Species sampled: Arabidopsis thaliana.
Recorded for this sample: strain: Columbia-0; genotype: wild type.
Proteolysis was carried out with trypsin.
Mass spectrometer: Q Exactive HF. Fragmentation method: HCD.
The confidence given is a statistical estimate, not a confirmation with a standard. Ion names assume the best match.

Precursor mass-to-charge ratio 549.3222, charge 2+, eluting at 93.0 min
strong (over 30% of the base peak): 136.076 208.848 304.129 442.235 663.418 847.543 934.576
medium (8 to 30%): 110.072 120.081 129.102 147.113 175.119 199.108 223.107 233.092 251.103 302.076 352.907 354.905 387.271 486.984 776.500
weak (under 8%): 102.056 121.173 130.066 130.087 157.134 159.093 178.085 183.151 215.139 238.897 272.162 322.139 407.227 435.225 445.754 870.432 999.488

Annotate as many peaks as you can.
Y immonium = 136.076 | y1+ = 175.119 | a2+ = 223.107 | b2-H2O+ = 233.092 | b2+ = 251.103 | int. SAL = 272.162 | b3-H2O+ = 304.129 | b3+ = 322.139 | y3+ = 387.271 | a4+ = 407.227 | b4+ = 435.225 | y5+ = 663.418 | y6+ = 776.500 | y7+ = 847.543 | y8+ = 934.576

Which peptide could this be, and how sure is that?
YSALLYLVR
Conf.: secure

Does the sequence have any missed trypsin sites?
It has none.